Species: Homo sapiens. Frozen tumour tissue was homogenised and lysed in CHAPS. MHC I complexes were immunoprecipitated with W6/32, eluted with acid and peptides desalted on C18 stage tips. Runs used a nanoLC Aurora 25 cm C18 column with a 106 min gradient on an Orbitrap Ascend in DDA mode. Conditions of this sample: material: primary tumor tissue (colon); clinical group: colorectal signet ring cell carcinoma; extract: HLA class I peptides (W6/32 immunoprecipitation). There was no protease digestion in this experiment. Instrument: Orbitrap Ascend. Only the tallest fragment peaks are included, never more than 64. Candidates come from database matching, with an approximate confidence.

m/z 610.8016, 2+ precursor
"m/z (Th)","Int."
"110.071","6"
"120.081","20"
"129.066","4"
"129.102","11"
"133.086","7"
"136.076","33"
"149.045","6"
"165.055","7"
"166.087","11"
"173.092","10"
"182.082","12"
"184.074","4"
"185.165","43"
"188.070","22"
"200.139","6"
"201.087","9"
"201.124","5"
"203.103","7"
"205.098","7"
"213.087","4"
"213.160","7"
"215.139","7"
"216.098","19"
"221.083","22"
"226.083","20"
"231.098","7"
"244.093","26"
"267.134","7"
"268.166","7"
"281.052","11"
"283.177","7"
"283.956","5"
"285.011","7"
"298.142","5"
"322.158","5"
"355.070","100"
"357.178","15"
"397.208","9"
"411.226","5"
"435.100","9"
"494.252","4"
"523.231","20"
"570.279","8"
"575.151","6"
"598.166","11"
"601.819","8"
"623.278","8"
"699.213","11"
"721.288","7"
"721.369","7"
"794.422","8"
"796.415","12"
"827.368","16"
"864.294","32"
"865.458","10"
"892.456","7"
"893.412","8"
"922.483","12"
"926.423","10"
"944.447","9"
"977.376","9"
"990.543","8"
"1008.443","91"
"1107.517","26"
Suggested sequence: IVDGDVVHGFY, probability 99%
PTMs: none
Molecular formula: C57H81N13O17
Calculated mass: 1219.5873 Da
Cleavages seen: 7 of 10
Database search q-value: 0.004
From protein: Calcium-transporting ATPase type 2C member 1 (ATP2C1, P98194)
Location: 387-397
Taxon: Homo sapiens
Order taken from the database: G4-D5, H8-G9
Peak labels:
y1 182.082
y4 523.231
y6 721.369
y8 893.412
y9 1008.443
y10 1107.517
b2 213.160
b9 892.456
a2 185.165
Imm-H 110.071
Imm-F 120.081
Imm-Y 136.076